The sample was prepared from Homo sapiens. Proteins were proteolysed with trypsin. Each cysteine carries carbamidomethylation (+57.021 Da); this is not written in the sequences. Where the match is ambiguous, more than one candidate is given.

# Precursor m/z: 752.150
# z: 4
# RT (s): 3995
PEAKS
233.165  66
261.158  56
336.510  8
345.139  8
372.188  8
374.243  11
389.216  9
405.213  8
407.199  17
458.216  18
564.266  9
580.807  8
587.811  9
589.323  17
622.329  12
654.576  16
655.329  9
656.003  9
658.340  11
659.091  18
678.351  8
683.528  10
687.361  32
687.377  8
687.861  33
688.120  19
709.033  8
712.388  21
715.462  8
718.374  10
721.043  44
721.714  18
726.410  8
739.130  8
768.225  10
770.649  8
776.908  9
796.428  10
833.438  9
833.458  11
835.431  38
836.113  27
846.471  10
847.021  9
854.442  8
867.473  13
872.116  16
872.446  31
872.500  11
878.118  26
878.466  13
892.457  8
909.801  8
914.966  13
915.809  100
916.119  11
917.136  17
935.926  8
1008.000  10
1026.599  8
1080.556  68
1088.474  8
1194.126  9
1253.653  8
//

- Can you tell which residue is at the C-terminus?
  It is lysine (K).

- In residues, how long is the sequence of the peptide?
  Number of residues: 25.

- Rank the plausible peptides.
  {"FIIQSEKPPHYLESRVEAFLITMEK": "99%"}

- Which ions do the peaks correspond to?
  [(233.165, "a2"), (261.158, "b2"), (345.139, "QSE internal"), (374.243, "b3"), (407.199, "y3"), (580.807, "b10-NH3 2+"), (589.323, "b5"), (656.003, "y16 3+"), (709.033, "b18 3+"), (712.388, "y12 2+"), (718.374, "b6"), (776.908, "y13 2+"), (833.438, "y14 2+"), (833.458, "b21 3+"), (835.431, "b14 2+"), (846.471, "b7"), (878.118, "y22 3+"), (914.966, "y15 2+"), (915.809, "y23 3+"), (1080.556, "y18 2+")]

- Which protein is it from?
  Insulin-degrading enzyme (IDE, P14735), residues 848 to 872.

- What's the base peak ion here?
  Ion y23 3+ is the peak at m/z 915.809: the last 23 residues (IQSEKPPHYLESRVEAFLITMEK), charge 3+.

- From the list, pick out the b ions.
  b2, b3, b5, b6, b7, b14, b18 and b21.

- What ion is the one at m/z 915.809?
  Identity of m/z 915.809: y23 3+ - the last 23 residues (IQSEKPPHYLESRVEAFLITMEK), charge 3+.